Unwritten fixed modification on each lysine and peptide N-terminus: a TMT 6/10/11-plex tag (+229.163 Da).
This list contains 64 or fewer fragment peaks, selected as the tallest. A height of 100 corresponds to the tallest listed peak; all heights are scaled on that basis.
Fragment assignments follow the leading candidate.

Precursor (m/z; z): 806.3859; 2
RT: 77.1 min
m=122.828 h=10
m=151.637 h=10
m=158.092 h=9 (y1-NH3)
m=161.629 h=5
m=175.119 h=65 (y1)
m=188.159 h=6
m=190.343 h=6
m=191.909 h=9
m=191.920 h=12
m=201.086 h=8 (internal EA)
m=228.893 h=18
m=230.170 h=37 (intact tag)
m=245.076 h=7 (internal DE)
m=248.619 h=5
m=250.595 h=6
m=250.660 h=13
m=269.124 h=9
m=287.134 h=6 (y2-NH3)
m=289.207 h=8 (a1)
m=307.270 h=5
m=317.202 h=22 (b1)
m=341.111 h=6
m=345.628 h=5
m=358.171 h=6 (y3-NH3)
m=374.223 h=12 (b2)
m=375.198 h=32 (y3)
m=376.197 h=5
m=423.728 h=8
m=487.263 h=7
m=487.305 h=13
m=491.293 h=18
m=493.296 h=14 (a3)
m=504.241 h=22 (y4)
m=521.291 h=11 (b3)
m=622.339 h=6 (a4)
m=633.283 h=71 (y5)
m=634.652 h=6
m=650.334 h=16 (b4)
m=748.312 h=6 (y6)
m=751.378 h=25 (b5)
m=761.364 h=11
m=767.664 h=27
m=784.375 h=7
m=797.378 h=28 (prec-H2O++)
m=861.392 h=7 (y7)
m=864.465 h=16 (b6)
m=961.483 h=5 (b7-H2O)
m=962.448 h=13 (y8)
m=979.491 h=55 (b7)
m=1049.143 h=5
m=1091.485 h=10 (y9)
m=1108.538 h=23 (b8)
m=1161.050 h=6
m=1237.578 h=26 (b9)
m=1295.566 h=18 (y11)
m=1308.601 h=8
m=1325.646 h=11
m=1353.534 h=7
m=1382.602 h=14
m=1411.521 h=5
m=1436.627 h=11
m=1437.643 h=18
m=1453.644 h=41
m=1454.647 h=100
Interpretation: SGFETIDEEAER
Estimated confidence: confident, 99%
Alternative assignments: none
Modifications: only the fixed ones
Chemical formula: C65[13C]4H107N16[15N]O27
Intensity explained: 56%
Cleavages seen: 10 of 11
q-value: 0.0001
Protein: Uncharacterized protein (CYJ91_09600, A0A2R7CNF5)
Protein positions: 31-42
Precursor neutral mass: 1610.757 Da

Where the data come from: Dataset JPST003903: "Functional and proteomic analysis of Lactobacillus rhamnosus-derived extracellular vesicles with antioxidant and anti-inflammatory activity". The sample was sourced from Lacticaseibacillus rhamnosus. Sample conditions: strain: BS-Pro-8 (KCTC 15876BP); material: bacterial vesicles (extracellular vesicles and cell-derived vesicles, pooled); method: TMT 6-plex, nano-LC C18, Orbitrap Exploris 480; tmt channels: extracellular vesicles and cell-derived vesicles. Digestion was done with trypsin. MS2 fragmentation method: HCD.